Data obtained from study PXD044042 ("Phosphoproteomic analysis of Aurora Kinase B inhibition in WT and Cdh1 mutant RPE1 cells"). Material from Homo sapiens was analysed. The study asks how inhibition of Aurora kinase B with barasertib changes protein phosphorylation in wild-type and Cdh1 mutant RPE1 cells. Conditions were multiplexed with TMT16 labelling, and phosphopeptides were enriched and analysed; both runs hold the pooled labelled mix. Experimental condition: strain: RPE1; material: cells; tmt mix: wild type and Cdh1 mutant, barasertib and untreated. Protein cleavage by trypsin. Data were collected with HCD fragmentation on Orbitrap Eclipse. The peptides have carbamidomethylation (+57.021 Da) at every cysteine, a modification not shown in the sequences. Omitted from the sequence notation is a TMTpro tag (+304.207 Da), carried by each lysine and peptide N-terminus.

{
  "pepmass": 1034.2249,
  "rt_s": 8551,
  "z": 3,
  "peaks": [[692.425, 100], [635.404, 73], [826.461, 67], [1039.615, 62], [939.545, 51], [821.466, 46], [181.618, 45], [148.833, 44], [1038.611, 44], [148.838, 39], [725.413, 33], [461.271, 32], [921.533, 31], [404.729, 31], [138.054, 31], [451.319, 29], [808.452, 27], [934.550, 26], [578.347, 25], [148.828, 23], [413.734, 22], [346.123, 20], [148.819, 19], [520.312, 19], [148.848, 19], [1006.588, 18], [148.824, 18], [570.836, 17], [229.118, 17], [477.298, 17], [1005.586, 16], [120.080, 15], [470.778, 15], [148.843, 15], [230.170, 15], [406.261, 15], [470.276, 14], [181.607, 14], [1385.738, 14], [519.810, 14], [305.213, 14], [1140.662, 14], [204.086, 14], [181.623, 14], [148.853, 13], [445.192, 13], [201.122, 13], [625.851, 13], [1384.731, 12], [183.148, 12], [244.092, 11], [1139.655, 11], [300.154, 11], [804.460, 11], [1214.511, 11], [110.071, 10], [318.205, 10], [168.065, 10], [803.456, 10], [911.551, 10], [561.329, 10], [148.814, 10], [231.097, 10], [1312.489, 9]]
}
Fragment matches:
120.080,imm. F
201.122,internal-VT
229.118,internal-LD
231.097,internal-TE
244.092,internal-DAG
300.154,internal-DLA
305.213,intact tag
318.205,y(3)²⁺
346.123,internal-TED
406.261,b(1)
445.192,internal-VTED
451.319,y(1)
461.271,internal-FTIV
477.298,b(2)
578.347,b(3)
635.404,y(3)
692.425,y(4)
725.413,b(4)
803.456,y(5)-H2O
808.452,b(5)-H2O
821.466,y(5)
826.461,b(5)
911.551,a(6)
921.533,b(6)-H2O
934.550,y(6)
939.545,b(6)
1005.586,y(7)
1006.588,y(7)+i
1038.611,b(7)
1139.655,b(8)
1140.662,b(8)+i
Sequence: TATFTIVTEDAGEGGLDLAIEGPSK (confidence 99%)
Modifications: only the fixed ones
Chemical formula: C124[13C]14H224N28[15N]4O47
Calculated mass: 3099.6473 Da
Error: +1.8 ppm
Source protein: Filamin-B (FLNB, O75369)
Residues: 1839-1863
Measured neutral mass: 3099.653 Da